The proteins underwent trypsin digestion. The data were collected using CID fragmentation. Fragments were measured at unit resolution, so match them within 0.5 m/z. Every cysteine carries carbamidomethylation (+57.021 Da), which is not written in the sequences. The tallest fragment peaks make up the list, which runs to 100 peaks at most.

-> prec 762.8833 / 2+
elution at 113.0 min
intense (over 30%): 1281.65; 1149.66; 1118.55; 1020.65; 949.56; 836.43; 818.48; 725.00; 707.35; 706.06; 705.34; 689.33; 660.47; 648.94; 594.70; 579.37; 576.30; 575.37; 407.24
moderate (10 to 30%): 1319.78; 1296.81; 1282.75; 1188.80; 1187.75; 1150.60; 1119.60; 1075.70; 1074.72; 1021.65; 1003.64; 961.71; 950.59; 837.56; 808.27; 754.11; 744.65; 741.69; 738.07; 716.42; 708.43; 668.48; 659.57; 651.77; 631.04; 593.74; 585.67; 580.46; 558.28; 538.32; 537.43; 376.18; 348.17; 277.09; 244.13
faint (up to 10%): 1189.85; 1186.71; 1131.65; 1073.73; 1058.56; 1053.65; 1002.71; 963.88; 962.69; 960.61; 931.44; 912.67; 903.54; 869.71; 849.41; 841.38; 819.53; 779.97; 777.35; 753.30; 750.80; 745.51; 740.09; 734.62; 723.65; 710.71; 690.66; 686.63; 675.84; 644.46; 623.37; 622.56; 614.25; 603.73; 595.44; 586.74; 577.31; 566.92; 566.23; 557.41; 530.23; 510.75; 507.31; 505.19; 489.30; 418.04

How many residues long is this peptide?
It has 13 residues.

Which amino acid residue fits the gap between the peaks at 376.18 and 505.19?
A difference of 129.01 is observed; it matches glutamate (E), residue mass 129.04.

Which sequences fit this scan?
#1 DLFEAIEKGDYPK (99%)

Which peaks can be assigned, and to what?
244.13 y2, 348.17 a3, 376.18 b3, 407.24 y3, 505.19 b4, 510.75 y9++, 558.28 b5-H2O, 575.37 y10++, 576.30 b5, 577.31 b5 13C, 579.37 y5, 580.46 y5 13C, 648.94 y11++, 689.33 b6, 705.34 y12++, 707.35 y6, 708.43 y6 13C, 754.11 precursor-H2O++, 818.48 b7, 819.53 b7 13C, 836.43 y7, 837.56 y7 13C, 931.44 y8-H2O, 949.56 y8, 950.59 y8 13C, 1002.71 y9-H2O, 1003.64 b9, 1020.65 y9, 1021.65 y9 13C, 1118.55 b10, 1119.60 b10 13C, 1131.65 y10-H2O, 1149.66 y10, 1150.60 y10 13C, 1281.65 b11, 1282.75 b11 13C, 1296.81 y11

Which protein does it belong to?
Catalase-like protein (katB, Q9L4S2), residues 245 to 257; the same sequence is also encoded elsewhere (other genes: 15).